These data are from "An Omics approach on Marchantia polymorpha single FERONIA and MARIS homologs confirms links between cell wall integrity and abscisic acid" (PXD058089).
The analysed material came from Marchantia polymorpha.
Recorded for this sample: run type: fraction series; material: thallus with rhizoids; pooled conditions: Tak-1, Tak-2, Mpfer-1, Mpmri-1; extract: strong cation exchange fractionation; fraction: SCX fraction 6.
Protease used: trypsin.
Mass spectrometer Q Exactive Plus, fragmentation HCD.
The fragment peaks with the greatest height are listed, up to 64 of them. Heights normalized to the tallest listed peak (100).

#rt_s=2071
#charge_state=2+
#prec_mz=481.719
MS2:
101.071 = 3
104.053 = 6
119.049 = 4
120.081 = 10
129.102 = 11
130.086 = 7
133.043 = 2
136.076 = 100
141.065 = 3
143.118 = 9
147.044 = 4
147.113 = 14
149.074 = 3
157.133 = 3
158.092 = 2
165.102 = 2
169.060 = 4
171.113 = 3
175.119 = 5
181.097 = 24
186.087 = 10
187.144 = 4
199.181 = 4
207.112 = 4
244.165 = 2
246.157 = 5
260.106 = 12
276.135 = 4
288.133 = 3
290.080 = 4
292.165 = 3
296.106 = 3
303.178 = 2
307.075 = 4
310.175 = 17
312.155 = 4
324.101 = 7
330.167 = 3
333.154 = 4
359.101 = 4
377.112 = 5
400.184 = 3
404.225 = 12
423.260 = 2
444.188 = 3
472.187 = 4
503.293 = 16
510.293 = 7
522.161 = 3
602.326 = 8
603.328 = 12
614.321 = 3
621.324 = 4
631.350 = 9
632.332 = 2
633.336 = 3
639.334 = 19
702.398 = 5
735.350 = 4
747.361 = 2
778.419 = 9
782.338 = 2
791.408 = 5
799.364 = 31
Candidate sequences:
1. YC[Carbamidomethyl]ESIYK (firm)
Elemental formula: C43H63N9O14S; Monoisotopic mass: 961.4215 Da; Bonds covered: 6 of 6; Observed mass: 961.423 Da; Residues the ladder does not order: none
Interpreted peaks:
147.113,y(1) +K
310.175,y(2) +Y
423.260,y(3) +I
510.293,y(4) +S
639.334,y(5) +E
799.364,y(6) +C[Carbamidomethyl]
400.184,y(6)²⁺
324.101,b(2) +YC[Carbamidomethyl]
129.102,y(1)-H2O
130.086,y(1)-NH3
292.165,y(2)-H2O
621.324,y(5)-H2O
782.338,y(6)-NH3
522.161,b(4)-H2O
296.106,a(2)
290.080,int(C[Carbamidomethyl]E)
312.155,int(ESI-H2O)
330.167,int(ESI)
359.101,int(C[Carbamidomethyl]ES-H2O)
377.112,int(C[Carbamidomethyl]ES)
133.043,Imm-C(cam)
136.076,Imm-Y